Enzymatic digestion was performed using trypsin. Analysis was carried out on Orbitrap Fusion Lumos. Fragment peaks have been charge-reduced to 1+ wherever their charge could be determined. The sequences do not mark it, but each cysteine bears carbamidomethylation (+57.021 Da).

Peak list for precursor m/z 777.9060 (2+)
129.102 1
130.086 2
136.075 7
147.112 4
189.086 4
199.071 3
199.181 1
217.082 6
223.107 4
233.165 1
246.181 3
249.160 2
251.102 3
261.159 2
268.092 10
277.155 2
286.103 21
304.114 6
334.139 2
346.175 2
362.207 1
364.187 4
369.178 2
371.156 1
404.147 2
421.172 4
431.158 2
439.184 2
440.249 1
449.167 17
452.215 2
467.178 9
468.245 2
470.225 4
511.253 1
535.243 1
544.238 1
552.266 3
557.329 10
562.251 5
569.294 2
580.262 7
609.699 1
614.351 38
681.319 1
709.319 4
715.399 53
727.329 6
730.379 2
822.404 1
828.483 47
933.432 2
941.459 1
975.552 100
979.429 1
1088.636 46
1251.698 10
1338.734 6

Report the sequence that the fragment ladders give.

Precursor m/z 777.9060, charge 2+, neutral mass 1553.797 Da.

y ions read from the C-terminal end; the starting point is water plus a proton (19.018):
y1 147.112: +128.094 = K
y2 246.181: +99.069 = V
y? 557.329: +311.148 = a gap of unknown composition
y? 614.351: +57.022 = G
y? 715.399: +101.048 = T
y? 828.483: +113.084 = L/I
y? 975.552: +147.069 = F
y? 1088.636: +113.084 = L/I
y? 1251.698: +163.062 = Y
y? 1338.734: +87.036 = S
From the last y ion to the whole peptide (MH+): 216.07 = tentatively D + T, or E + S, order unknown

b series, N-terminal end first, starting from the mass of a proton (1.007):
b2 217.082: +216.075 = tentatively D + T, or E + S, order unknown
b3 304.114: +87.032 = S
b4 467.178: +163.064 = Y
b5 580.262: +113.084 = L/I
b6 727.329: +147.067 = F
b8 941.459: +214.130 = tentatively L/I + T, order unknown

Together the steps give <gap 216.075>SYLFLTG<gap 311.148>VK, with each open stretch written as its mass. L = Leu or Ile.

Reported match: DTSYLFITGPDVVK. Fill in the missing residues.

The gap of 216.075 is DT, calculated 216.075.
The gap of 311.148 is PDV, calculated 311.148.
Calculated mass 1553.798 Da; observed 1553.797 Da.

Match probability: 0.99
Peak annotations: 147.112 y1 +K, 246.181 y2 +V, 557.329 y5 +PDV, 614.351 y6 +G, 715.399 y7 +T, 828.483 y8 +I, 975.552 y9 +F, 1088.636 y10 +L, 1251.698 y11 +Y, 1338.734 y12 +S, 217.082 b2 +DT, 304.114 b3 +S, 467.178 b4 +Y, 580.262 b5 +L, 727.329 b6 +F, 941.459 b8 +IT, 129.102 y1-H2O, 130.086 y1-NH3, 199.071 b2-H2O, 286.103 b3-H2O, 449.167 b4-H2O, 562.251 b5-H2O, 709.319 b6-H2O, 822.404 b7-H2O, 189.086 a2, 439.184 a4, 552.266 a5, 223.107 internal-SY-CO, 233.165 internal-LF-CO, 249.160 internal-YL-CO, 251.102 internal-SY, 261.159 internal-LF, 277.155 internal-YL, 346.175 internal-SYL-H2O, 362.207 internal-FIT, 364.187 internal-SYL, 369.178 internal-GPDV, 371.156 internal-TGPD, 511.253 internal-SYLF, 136.075 imm Y